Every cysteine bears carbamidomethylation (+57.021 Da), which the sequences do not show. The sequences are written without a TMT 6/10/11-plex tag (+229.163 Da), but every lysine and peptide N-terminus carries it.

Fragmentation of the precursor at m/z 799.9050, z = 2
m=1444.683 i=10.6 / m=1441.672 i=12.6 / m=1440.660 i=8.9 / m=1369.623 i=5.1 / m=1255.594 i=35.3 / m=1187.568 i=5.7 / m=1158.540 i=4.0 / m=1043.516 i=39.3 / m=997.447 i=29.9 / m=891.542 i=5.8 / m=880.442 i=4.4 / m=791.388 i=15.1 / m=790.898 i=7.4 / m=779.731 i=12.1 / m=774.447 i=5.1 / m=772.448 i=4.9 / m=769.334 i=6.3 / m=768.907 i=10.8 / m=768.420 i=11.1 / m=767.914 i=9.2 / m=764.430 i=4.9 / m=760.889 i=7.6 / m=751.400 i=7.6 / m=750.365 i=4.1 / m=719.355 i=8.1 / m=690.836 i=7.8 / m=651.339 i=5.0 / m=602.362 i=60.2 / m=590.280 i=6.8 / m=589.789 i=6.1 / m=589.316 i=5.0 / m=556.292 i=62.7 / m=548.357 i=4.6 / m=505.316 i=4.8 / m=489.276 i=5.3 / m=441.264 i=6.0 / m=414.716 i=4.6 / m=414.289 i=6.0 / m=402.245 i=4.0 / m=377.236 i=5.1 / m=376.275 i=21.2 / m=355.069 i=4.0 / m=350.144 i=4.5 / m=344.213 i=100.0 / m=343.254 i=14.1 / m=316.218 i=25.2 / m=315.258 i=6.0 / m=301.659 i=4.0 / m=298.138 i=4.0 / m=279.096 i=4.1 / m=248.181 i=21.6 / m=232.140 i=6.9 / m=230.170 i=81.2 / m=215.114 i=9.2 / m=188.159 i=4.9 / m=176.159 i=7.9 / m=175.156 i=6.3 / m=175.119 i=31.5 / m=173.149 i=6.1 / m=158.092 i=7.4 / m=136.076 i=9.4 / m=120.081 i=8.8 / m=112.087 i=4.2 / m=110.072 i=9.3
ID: NPDYYDLSAVGR, 0.99
Theoretical neutral mass: 1597.7939 Da
Cleavages seen: 9 of 11
Species: Oceanidesulfovibrio marinus
Residues the ladder does not order: Y5-D6, A9-V10
Marked peaks: 112.09 imm. R-NH3, 136.08 imm. Y, 158.09 y(1)-NH3, 175.12 y(1), 215.11 y(2)-NH3, 230.17 intact tag, 232.14 y(2), 279.10 internal-DY, 316.22 a(1), 344.21 b(1), 402.25 y(4), 441.26 b(2), 489.28 y(5), 556.29 b(3), 602.36 y(6), 719.36 b(4), 790.90 p-H2O 2+, 791.39 p-NH3 2+, 997.45 b(6), 1043.52 y(9), 1158.54 y(10), 1255.59 y(11)

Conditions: Sampled organism(s): Oceanidesulfovibrio marinus. Conditions of this sample: run type: fraction series; strain: CS1; material: cells. enzyme=trypsin. The measurements used Q Exactive Plus as the mass spectrometer and HCD for fragmentation.